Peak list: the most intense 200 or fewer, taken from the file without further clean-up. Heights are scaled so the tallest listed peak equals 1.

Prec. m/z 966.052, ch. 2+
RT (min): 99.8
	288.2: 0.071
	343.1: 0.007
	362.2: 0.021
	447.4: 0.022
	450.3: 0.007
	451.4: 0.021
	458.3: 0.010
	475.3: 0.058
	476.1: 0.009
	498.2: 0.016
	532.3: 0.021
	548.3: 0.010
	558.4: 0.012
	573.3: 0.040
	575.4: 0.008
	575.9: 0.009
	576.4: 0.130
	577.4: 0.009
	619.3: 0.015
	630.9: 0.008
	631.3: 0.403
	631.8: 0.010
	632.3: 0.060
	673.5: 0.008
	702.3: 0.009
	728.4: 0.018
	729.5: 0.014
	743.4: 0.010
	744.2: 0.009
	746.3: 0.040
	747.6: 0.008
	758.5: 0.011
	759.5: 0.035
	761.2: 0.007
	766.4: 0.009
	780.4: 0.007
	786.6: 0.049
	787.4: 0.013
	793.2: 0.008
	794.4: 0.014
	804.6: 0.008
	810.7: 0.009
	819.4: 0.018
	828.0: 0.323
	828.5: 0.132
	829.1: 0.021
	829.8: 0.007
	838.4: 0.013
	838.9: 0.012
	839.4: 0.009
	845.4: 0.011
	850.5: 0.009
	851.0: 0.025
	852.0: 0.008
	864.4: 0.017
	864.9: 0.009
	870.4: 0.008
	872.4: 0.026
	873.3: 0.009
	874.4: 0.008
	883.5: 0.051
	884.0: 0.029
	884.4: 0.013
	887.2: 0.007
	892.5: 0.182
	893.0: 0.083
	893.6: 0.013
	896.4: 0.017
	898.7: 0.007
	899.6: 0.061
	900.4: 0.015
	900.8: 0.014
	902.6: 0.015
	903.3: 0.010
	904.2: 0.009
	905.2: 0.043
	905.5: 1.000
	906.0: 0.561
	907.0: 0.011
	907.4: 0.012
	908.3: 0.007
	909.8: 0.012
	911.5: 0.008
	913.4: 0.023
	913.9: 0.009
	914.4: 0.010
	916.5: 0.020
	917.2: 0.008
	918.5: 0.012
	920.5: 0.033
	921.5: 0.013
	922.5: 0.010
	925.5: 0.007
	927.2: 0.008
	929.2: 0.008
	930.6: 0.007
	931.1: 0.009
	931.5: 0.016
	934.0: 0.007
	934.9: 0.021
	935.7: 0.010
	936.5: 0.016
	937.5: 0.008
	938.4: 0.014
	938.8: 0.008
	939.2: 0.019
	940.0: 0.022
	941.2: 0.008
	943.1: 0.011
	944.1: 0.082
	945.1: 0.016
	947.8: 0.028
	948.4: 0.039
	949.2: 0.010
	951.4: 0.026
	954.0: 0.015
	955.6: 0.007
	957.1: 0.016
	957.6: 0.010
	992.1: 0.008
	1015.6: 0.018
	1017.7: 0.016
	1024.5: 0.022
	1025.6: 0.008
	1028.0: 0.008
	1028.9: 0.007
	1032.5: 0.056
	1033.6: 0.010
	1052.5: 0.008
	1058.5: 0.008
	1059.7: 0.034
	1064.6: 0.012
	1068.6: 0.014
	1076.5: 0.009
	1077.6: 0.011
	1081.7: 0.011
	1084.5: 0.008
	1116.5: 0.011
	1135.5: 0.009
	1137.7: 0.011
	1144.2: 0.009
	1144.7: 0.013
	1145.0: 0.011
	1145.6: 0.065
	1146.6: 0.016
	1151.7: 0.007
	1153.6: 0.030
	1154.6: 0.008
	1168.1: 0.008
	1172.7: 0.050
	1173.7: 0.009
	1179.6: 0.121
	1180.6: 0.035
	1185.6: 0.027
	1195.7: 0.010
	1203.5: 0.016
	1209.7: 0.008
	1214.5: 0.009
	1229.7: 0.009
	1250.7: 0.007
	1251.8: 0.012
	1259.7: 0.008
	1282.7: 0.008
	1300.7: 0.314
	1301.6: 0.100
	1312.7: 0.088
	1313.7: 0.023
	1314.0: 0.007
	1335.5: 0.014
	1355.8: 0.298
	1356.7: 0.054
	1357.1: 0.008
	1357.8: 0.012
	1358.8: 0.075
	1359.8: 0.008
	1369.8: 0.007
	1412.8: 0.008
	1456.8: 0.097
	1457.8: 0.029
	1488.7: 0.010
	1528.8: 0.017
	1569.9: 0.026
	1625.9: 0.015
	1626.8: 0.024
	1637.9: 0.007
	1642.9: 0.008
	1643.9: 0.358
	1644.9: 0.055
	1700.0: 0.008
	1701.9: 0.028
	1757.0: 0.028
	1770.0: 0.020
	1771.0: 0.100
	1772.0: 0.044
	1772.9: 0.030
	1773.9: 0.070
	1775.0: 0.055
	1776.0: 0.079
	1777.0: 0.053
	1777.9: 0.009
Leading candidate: [TMTpro]-GLTPILC[Carbamidomethyl]IGEGLDIR
Conf.: very strong
Modified residues: a TMTpro tag on the N-terminus and carbamidomethylation on C7
Matched intensity: 24%
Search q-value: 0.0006
Observed mass: 1930.089 Da
Termini: one end was not made by the enzyme
Residues whose order the peaks leave open: P4-I5, G9-E10, G11-D13
Interpreted peaks: y2 (288.2), y5 (573.3), y7 (759.5), y8 (872.4), y9 (1032.5), y10 (1145.6), y12 (1355.8), y13 (1456.8), y14 (1569.9), b1 (362.2), b2 (475.3), b3 (576.4), b5 (786.6), b6 (899.6), b7 (1059.7), b8 (1172.7), b10 (1358.8), b13 (1643.9), b14 (1757.0), a2 (447.4), b3+i (577.4), b5+i (787.4), y8+i (873.3), y9+i (1033.6), y10+i (1146.6), b8+i (1173.7), y12+i (1356.7), b10+i (1359.8), y13+i (1457.8), b13+i (1644.9)

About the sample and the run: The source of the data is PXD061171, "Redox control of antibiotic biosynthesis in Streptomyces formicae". The biological source of the sample is Streptomyces formicae. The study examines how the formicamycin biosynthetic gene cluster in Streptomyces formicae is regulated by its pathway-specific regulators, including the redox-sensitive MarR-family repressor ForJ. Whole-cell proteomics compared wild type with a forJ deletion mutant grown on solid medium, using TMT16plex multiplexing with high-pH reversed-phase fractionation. Sample details: material: whole-cell biomass; medium: SFM agar; time: 5 days growth. Proteolysis was carried out with trypsin. Instrument used: Orbitrap Eclipse. Fragmentation used: CID. Fragments were measured at unit resolution, so match them within 0.5 m/z.